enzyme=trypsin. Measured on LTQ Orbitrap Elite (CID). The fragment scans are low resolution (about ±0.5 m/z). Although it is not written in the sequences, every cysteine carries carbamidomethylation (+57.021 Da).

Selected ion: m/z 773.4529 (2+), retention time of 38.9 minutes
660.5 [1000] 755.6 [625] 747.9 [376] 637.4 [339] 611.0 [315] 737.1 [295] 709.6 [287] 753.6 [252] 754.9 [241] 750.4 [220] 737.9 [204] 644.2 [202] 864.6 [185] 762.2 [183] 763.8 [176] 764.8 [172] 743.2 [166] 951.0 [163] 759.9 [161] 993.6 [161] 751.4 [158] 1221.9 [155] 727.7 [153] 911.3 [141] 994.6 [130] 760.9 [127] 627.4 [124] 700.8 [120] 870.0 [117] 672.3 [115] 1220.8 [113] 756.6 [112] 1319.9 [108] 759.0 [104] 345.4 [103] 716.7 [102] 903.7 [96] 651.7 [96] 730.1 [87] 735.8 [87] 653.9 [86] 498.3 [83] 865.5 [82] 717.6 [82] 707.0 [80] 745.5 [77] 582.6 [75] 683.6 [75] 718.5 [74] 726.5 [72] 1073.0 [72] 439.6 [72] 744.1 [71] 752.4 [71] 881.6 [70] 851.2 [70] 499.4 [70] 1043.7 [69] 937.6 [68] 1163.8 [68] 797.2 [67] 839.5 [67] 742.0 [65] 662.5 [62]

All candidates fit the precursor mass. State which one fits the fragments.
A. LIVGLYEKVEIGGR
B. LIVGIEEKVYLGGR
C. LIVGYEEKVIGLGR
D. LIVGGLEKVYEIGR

Choice D (LIVGGLEKVYEIGR). b and y ions matched: 7 for A, 8 for B, 8 for C and 12 for D.

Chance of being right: 99%
Marked peaks:
ion	m/z
y3	345.4
y10^2+	582.6
y11^2+	611.0
y5	637.4
y12^2+	660.5
y7	864.6
y7 isotope	865.5
a9	881.6
y8	993.6
y8 isotope	994.6
y10	1163.8
y11	1220.8
y12	1319.9